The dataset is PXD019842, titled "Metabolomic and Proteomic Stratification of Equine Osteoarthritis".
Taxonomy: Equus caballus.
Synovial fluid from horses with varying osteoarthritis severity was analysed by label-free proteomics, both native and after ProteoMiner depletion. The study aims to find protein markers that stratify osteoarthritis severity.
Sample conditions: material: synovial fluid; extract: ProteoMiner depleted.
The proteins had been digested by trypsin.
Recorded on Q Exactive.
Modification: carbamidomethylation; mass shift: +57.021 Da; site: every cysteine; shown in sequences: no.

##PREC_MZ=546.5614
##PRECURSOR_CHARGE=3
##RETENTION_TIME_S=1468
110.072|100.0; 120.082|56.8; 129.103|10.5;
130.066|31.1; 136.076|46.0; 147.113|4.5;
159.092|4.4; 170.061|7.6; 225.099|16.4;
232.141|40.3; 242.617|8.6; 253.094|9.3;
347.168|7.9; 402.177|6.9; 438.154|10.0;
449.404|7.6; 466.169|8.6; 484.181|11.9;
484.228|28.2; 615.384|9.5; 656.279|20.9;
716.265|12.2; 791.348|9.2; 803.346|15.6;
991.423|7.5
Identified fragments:
m/z 232.14: y2
m/z 347.17: y3
m/z 484.23: y4
m/z 242.62: y4²⁺
m/z 656.28: y6
m/z 803.35: y7
m/z 402.18: y7²⁺
m/z 991.42: y9
m/z 225.10: b2
m/z 484.18: b5
m/z 466.17: b5-H2O
m/z 716.27: b7-H2O
m/z 253.09: int. DH
m/z 110.07: imm. H
m/z 120.08: imm. F
m/z 136.08: imm. Y
Ranking:
- HSDGSYSTFGDHDGR: almost certain
Mods: none; Formula: C67H92N22O27; Error: +7.4 ppm; Intensity explained: 81%; Bond coverage: 8 of 14; Species: Equus caballus; Neutral mass: 1636.662 Da